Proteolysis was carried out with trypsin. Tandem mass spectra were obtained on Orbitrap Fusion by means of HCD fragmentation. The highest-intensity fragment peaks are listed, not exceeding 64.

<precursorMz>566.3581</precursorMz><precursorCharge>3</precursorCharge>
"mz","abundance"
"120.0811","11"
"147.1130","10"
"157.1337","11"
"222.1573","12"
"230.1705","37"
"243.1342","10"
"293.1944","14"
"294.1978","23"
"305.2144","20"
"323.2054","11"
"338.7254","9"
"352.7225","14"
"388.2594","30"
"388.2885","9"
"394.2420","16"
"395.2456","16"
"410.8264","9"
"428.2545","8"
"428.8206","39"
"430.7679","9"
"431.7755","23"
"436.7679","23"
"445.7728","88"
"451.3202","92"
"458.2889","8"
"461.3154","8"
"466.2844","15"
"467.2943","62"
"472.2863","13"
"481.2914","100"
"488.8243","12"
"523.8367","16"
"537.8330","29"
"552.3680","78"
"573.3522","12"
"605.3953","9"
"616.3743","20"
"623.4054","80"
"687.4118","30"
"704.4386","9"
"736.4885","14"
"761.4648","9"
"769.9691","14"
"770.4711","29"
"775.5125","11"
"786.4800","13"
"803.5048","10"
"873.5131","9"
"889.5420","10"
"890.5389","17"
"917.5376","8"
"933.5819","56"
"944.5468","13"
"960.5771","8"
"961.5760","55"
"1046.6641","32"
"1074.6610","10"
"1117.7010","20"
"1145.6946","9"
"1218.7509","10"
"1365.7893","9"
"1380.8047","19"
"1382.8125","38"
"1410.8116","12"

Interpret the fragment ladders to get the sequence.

With a charge of 3+, the precursor at m/z 566.3581 amounts to 1696.052 Da as a neutral molecule.

From a start of water plus a proton (19.018), the y ions read from the C-terminal end:
y1 451.3202: +432.3024 = K(+304.21)
y2 552.3680: +101.0478 = T
y3 623.4054: +71.0374 = A
y4 736.4885: +113.0831 = L/I
Step from the last y ion to MH+: 960.57 = a gap (residues unknown)

b series, read from the N-terminus, beginning at a proton (1.007):
b1 461.3154: +460.3081 = R with the terminal +304.21
b? 704.4386: +243.1232 = tentatively R + S, order unknown
b? 803.5048: +99.0662 = V
b? 890.5389: +87.0341 = S
b? 961.5760: +71.0371 = A
b? 1074.6610: +113.0850 = L/I
b? 1145.6946: +71.0336 = A
Gap from the last b ion to MH+ - H2O: 533.35 = tentatively K(+304.21) + T, order unknown

These steps get as far as [+304.2071]-R[gap 243.1232]VSALATK[+304.2071], leaving the gaps open. Each L may be isoleucine.

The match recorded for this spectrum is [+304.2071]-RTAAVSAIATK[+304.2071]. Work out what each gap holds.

TAA weighs 243.122, for the gap of 243.1232.
The whole peptide comes to 1696.049 Da, against 1696.052 measured.

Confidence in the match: confident, 99%
Assigned peaks:
- y1, 451.32
- y2, 552.37
- y3, 623.41
- y4, 736.49
- b1, 461.32
- b4, 704.44
- b4++, 352.72
- b5, 803.50
- b6, 890.54
- b6++, 445.77
- b7, 961.58
- b7++, 481.29
- b8, 1074.66
- b8++, 537.83
- b9, 1145.69
- b9++, 573.35
- y3-H2O, 605.40
- y9-H2O, 1117.70
- b3-NH3, 616.37
- b4-NH3, 687.41
- b5-NH3, 786.48
- b6-NH3, 873.51
- b6-H2O++, 436.77
- b7-NH3, 944.55
- b7-H2O++, 472.29
- a5, 775.51
- a7, 933.58
- a8, 1046.66
- tag ion, 305.21